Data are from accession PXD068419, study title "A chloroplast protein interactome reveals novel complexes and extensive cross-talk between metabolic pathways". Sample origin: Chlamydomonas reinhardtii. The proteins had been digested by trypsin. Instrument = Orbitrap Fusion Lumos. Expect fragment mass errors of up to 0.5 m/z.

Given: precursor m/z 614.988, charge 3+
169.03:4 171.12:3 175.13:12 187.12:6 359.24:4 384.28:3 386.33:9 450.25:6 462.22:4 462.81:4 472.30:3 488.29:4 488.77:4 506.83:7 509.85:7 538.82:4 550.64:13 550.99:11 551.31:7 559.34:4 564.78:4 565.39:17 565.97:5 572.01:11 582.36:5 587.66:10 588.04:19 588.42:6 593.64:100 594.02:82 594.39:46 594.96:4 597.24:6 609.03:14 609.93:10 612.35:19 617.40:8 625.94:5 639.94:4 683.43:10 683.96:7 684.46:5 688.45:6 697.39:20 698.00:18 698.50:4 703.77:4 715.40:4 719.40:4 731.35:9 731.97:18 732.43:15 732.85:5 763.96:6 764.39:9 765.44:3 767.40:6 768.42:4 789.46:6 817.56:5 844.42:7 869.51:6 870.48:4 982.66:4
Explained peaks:
169.03,b2-H2O
175.13,y1
187.12,b2
450.25,y3
462.22,b8²⁺
538.82,y8²⁺
565.39,y4
572.01,y14³⁺
609.03,precursor-H2O³⁺
639.94,b11²⁺
697.39,b12²⁺
767.40,b7
768.42,b7 isotope
Peptide: EGLPVRDRLLEDM(ox)QR
Confidence: fairly high, 90%
Mods: oxidation on M13; Formula: C76H131N25O26S; Calculated mass: 1841.9418 Da; Source protein: Uncharacterized protein (CHLRE_07g350950v5, A0A2K3DLC4); Organism: Chlamydomonas reinhardtii; Measured neutral mass: 1841.942 Da; Order taken from the database: L3-D7, L9-E11, M13-Q14